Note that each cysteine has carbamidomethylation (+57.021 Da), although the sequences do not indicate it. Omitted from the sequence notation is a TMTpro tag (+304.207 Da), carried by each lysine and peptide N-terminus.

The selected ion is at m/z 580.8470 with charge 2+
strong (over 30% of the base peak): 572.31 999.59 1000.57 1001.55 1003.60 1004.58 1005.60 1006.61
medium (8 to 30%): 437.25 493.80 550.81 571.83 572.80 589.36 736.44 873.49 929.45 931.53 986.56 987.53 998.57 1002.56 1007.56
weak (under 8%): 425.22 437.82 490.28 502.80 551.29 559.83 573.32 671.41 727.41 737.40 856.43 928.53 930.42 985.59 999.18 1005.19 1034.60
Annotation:
| m/z | ion |
|---|---|
| 425.22 | y3 |
| 572.31 | y4 |
| 671.41 | y5 |
| 490.28 | b2 |
| 589.36 | b3 |
| 736.44 | b4 |
| 873.49 | b5 |
| 437.25 | b5(2+) |
| 986.56 | b6 |
| 493.80 | b6(2+) |
| 856.43 | b5-17 |
| 571.83 | prec-18(2+) |
| 737.40 | b4+i |
| 987.53 | b6+i |
Best match: GQVFHLR (confidence 0.98)
Molecular formula: C47[13C]7H86N14[15N]2O12
Theoretical neutral mass: 1159.6787 Da
Precursor mass error: +0.7 ppm
Cleavages seen: 5 of 6
Neutral mass: 1159.679 Da
Stretches of unproven order: G1-Q2

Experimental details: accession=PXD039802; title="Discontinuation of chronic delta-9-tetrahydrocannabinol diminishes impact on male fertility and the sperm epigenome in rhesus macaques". Source organism: Macaca mulatta. Sample details: run type: fraction series; material: seminal fluid; mixed conditions: pre-THC, moderate THC, heavy THC and post-discontinuation samples plus pooled reference. The peptides come from proteins digested with trypsin. The peptides were measured on Orbitrap Fusion. Fragments were measured at unit resolution, so match them within 0.5 m/z.